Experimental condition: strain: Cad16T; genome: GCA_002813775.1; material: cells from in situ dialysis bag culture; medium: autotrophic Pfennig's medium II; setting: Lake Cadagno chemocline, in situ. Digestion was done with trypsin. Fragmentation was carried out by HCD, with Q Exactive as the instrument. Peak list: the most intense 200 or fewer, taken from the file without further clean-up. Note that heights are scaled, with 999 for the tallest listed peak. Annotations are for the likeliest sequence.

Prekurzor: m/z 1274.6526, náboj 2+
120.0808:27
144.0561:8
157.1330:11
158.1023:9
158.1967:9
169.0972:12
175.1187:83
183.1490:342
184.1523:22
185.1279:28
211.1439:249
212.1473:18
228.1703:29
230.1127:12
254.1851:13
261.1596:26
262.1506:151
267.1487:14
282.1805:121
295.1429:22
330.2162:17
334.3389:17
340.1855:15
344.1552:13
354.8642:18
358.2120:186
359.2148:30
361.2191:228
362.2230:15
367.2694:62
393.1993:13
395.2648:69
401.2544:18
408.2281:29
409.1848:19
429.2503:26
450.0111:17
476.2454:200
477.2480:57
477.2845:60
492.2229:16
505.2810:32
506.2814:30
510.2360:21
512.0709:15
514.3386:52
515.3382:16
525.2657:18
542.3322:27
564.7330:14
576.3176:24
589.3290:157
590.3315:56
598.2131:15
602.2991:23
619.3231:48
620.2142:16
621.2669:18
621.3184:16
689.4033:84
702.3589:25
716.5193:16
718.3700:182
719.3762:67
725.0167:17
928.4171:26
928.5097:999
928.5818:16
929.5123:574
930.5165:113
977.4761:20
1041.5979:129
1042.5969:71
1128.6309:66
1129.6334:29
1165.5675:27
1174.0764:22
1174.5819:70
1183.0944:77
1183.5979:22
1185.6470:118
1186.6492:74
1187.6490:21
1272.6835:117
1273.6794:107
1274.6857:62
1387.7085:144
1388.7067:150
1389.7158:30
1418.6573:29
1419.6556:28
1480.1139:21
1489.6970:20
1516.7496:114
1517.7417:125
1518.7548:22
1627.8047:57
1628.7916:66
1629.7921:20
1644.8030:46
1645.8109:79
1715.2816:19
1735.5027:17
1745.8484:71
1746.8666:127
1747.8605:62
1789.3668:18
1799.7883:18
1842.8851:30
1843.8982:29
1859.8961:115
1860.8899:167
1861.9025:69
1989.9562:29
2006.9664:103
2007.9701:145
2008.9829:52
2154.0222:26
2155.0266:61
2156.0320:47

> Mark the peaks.
175.1187,y(1)
262.1506,y(2)
361.2191,y(3)
476.2454,y(4)
589.3290,y(5)
718.3700,y(6)
928.5097,y(8)
1041.5979,y(9)
1128.6309,y(10)
1185.6470,y(11)
1272.6835,y(12)
1387.7085,y(13)
1516.7496,y(14)
1644.8030,y(15)
1745.8484,y(16)
1859.8961,y(17)
2006.9664,y(18)
2154.0222,y(19)
185.1279,b(2)
282.1805,b(3)
395.2648,b(4)
542.3322,b(5)
689.4033,b(6)
1842.8851,y(17)-17
1989.9562,y(18)-17
1174.0764,y(21)-17^2
1489.6970,b(14)-18
157.1330,a(2)
254.1851,a(3)
367.2694,a(4)
514.3386,a(5)
169.0972,AP internal
183.1490,PI-28 internal
211.1439,PI internal
230.1127,TQ internal
261.1596,IF internal
267.1487,FF-28 internal
295.1429,FF internal
340.1855,PIE internal
344.1552,NTQ internal
358.2120,PIF internal
408.2281,IFF internal
409.1848,FFN internal
429.2503,APIF internal
505.2810,PIFF internal
510.2360,FFNT internal
619.3231,PIFFN internal
120.0808,imm. F
184.1523,PI-28 internal M+1
212.1473,PI internal M+1
359.2148,PIF internal M+1
362.2230,y(3) M+1
477.2480,y(4) M+1
515.3382,a(5) M+1
590.3315,y(5) M+1
719.3762,y(6) M+1
929.5123,y(8) M+1
930.5165,y(8) M+2
1042.5969,y(9) M+1
1129.6334,y(10) M+1
1186.6492,y(11) M+1
1187.6490,y(11) M+2
1273.6794,y(12) M+1
1274.6857,y(12) M+2
1388.7067,y(13) M+1
1389.7158,y(13) M+2
1517.7417,y(14) M+1
1518.7548,y(14) M+2
1645.8109,y(15) M+1
1746.8666,y(16) M+1
1747.8605,y(16) M+2
1843.8982,y(17)-17 M+1
1860.8899,y(17) M+1
1861.9025,y(17) M+2
2007.9701,y(18) M+1
2008.9829,y(18) M+2
2155.0266,y(19) M+1
2156.0320,y(19) M+2

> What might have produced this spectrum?
IAPIFFNTQEDSGSLPIELDVSR
Match probability: 0.99

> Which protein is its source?
Aconitate hydratase B (THSYN_10410, A0A2K8U8E1), residues 280 to 302.

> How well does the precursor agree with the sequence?
Against the calculated m/z of 1274.6501, the error is +1.9 ppm.

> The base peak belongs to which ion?
The annotation at m/z 928.5097 is y(8), which stands for the last 8 residues (PIELDVSR), charge 1+.

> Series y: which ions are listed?
y1, y2, y3, y4, y5, y6, y8, y9, y10, y11, y12, y13, y14, y15, y16, y17, y18 and y19.